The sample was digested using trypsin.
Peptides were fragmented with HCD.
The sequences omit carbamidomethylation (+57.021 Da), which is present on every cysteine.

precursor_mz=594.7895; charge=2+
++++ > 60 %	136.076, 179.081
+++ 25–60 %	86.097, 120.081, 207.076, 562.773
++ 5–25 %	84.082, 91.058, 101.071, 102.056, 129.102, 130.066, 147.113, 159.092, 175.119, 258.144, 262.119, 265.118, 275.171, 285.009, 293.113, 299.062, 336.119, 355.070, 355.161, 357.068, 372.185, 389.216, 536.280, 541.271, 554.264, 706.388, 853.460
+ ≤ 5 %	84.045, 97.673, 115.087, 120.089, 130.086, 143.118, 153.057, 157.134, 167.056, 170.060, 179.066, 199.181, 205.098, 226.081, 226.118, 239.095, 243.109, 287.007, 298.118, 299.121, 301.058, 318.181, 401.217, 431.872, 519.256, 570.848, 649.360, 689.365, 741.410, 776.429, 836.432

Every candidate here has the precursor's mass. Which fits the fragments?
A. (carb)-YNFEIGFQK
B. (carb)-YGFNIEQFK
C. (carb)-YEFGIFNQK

Select C ((carb)-YEFGIFNQK). b and y ions matched: 3 for A, 2 for B and 9 for C.

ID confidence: 99%
Peaks accounted for:
mz,ion
84.045,immonium E-H2O
84.082,immonium K-NH3
86.097,immonium L/I
101.071,immonium Q
102.056,immonium E
120.081,immonium F
129.102,y1-H2O
130.086,y1-NH3
136.076,immonium Y
147.113,y1
179.081,a1
205.098,int FG
207.076,b1
243.109,int NQ
258.144,y2-NH3
262.119,int FN
275.171,y2
318.181,int FGI
336.119,b2
372.185,y3-NH3
389.216,y3
519.256,y4-NH3
536.280,y4
649.360,y5
689.365,y6-NH3
706.388,y6
836.432,y7-NH3
853.460,y7